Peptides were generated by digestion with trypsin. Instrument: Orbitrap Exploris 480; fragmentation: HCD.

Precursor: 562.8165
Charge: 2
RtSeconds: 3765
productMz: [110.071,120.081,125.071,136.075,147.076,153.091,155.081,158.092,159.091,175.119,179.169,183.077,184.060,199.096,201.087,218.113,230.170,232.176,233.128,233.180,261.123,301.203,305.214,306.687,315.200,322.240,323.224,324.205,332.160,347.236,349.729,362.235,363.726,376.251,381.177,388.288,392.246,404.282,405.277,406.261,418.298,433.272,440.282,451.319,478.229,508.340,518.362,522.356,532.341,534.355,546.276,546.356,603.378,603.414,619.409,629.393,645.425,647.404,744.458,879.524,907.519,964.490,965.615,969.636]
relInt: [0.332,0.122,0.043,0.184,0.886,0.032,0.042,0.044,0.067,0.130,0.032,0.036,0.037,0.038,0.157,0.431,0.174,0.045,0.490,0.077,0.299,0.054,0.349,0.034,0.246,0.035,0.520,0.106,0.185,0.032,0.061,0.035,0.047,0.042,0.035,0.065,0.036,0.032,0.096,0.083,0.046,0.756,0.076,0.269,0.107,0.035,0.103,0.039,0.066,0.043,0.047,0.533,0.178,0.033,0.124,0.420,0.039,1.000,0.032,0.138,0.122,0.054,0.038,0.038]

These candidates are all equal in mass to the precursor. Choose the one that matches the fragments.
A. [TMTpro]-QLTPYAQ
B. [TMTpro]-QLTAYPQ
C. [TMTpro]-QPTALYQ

Option A, [TMTpro]-QLTPYAQ. The b and y ion matches total 9 for A, 5 for B and 2 for C.

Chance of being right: 98%
Labelled peaks: 136.075 Imm-Y, 147.076 y1, 201.087 y2-NH3, 218.113 y2, 233.128 internal-PY-CO, 261.123 internal-PY, 305.214 whole tag, 332.160 internal-PYA, 381.177 y3, 405.277 a1, 433.272 b1, 478.229 y4, 518.362 a2, 546.356 b2, 619.409 a3, 629.393 b3-H2O, 647.404 b3, 744.458 b4, 879.524 a5, 907.519 b5